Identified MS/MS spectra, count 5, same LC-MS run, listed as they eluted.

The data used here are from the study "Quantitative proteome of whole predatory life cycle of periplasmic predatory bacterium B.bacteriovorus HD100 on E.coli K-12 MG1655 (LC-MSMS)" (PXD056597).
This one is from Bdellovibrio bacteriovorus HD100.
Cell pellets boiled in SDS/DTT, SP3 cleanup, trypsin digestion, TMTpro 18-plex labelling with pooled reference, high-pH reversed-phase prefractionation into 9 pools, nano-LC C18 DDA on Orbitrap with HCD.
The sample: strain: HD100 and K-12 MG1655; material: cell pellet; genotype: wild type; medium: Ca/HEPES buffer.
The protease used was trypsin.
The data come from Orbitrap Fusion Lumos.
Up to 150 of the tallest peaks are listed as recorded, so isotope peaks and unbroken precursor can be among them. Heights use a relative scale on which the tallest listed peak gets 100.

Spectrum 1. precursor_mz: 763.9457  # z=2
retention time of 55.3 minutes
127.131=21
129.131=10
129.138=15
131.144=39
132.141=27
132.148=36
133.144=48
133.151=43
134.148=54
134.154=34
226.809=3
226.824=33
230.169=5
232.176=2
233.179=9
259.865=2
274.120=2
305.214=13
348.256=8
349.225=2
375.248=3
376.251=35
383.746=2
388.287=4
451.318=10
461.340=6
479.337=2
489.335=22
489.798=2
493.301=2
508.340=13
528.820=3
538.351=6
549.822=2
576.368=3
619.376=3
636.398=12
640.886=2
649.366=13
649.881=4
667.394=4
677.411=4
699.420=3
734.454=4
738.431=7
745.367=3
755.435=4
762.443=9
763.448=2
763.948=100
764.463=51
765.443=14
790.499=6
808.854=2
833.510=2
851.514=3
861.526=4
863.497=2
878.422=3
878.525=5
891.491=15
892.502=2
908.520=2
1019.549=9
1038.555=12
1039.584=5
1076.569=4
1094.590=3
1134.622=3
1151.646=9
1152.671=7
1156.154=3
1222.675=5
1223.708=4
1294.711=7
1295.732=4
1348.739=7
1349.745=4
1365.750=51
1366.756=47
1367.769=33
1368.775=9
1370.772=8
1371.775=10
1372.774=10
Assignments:
127.131 reporter
129.131 reporter
129.138 reporter
131.144 reporter
132.141 reporter
132.148 reporter
133.144 reporter
133.151 reporter
134.148 reporter
134.154 reporter
305.214 whole tag
348.256 a1
376.251 b1
451.318 y1
461.340 a2
489.335 b2
508.340 y2
619.376 y3-NH3
636.398 y3
649.366 b3
755.435 parent-NH3 2+
763.948 parent 2+
863.497 a5
878.525 y5
891.491 b5
892.502 b5 iso1
1019.549 b6
1038.555 y6
1076.569 b7
1134.622 y7-NH3
1151.646 y7
Candidate: (tmtpro)-AIC(cam)IEQGK(tmtpro)
How sure: secure
Looks chimeric with: (tmtpro)-AISTIAESK(tmtpro), charge 2, m/z 764.47; its peaks: y2 538.351, b3 576.368, y3 667.394, b4 677.411, y4 738.431, b5 790.499, y5 851.514, y8 1152.671

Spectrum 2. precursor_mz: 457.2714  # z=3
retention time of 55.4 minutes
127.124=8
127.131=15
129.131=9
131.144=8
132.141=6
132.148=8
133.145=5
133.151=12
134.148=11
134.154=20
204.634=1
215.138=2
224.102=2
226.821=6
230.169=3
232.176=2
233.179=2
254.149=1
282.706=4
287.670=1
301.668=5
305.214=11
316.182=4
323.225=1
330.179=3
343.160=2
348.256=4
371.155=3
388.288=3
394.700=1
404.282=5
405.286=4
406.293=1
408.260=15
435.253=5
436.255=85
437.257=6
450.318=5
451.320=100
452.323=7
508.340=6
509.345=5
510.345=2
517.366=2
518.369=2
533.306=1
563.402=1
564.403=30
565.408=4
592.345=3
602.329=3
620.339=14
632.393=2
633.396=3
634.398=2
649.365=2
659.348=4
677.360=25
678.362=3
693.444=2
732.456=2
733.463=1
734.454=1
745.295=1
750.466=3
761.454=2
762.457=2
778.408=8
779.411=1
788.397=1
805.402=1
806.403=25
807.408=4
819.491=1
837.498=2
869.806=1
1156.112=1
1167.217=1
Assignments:
127.124 reporter
127.131 reporter
129.131 reporter
131.144 reporter
132.141 reporter
132.148 reporter
133.145 reporter
133.151 reporter
134.148 reporter
134.154 reporter
282.706 y2 2+
305.214 whole tag
371.155 internal-PSGE
408.260 a1
436.255 b1
437.257 b1 iso1
451.320 y1
452.323 y1 iso1
533.306 b2
564.403 y2
565.408 y2 iso1
592.345 a3
602.329 b3-H2O
620.339 b3
649.365 a4
659.348 b4-H2O
677.360 b4
678.362 b4 iso1
693.444 y3
732.456 y4-H2O
733.463 y4-H2O iso1
750.466 y4
778.408 a5
779.411 a5 iso1
788.397 b5-H2O
806.403 b5
807.408 b5 iso1
819.491 y5-H2O
837.498 y5
Candidate: (tmtpro)-MPSGELK(tmtpro)
How sure: secure

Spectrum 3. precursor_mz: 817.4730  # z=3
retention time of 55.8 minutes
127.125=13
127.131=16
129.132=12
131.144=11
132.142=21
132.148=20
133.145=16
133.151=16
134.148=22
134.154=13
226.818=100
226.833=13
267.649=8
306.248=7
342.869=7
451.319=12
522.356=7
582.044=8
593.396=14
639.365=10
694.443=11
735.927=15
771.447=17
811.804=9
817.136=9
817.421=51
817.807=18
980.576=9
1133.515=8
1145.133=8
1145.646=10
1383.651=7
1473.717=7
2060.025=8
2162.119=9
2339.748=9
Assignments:
127.125 reporter
127.131 reporter
129.132 reporter
131.144 reporter
132.142 reporter
132.148 reporter
133.145 reporter
133.151 reporter
134.148 reporter
134.154 reporter
451.319 y1
522.356 y2
593.396 y3
694.443 y4
735.927 b7 2+
771.447 b8 2+
811.804 parent-NH3 3+
980.576 y7
Candidate: (tmtpro)-EK(tmtpro)ISEFQASQTAAK(tmtpro)
How sure: probable

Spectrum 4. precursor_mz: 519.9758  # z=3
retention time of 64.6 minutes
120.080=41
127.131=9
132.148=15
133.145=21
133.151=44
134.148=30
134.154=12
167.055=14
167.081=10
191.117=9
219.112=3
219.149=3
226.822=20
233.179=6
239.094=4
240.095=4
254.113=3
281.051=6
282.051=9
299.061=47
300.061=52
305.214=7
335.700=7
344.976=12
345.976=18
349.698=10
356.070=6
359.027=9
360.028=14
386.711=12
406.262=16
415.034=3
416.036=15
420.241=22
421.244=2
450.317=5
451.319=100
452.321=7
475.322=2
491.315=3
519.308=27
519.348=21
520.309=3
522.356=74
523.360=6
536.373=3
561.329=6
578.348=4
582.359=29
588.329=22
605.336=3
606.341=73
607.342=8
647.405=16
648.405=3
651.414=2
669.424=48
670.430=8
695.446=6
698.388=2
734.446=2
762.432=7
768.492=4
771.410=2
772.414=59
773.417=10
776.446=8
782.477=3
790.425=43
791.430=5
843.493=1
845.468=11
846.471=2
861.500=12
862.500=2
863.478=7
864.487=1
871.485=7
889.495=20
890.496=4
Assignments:
127.131 reporter
132.148 reporter
133.145 reporter
133.151 reporter
134.148 reporter
134.154 reporter
305.214 whole tag
406.262 b1
451.319 y1
452.321 y1 iso1
582.359 y2
647.405 b3
648.405 b3 iso1
695.446 y3
776.446 b4
782.477 y4
845.468 b5-H2O
846.471 b5-H2O iso1
863.478 b5
864.487 b5 iso1
Candidate: (tmtpro)-TLQESLMK(tmtpro)
How sure: secure

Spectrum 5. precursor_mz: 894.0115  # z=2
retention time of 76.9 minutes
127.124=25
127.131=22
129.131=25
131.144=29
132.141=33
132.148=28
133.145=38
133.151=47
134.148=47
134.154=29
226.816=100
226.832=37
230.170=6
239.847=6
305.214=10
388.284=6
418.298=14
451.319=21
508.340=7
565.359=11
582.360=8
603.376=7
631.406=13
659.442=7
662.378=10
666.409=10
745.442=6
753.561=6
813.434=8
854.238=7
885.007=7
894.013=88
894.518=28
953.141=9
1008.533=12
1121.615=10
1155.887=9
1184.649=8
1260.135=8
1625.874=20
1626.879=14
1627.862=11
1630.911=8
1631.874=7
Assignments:
127.124 reporter
127.131 reporter
129.131 reporter
131.144 reporter
132.141 reporter
132.148 reporter
133.145 reporter
133.151 reporter
134.148 reporter
134.154 reporter
305.214 whole tag
418.298 b1
451.319 y1
508.340 y2
565.359 y3
603.376 b3
666.409 y4
885.007 parent-H2O 2+
894.013 parent 2+
894.518 parent 2+ iso1
1008.533 b6
1121.615 b7
1184.649 y8
Candidate: (tmtpro)-LGQFEELTGGK(tmtpro)
How sure: secure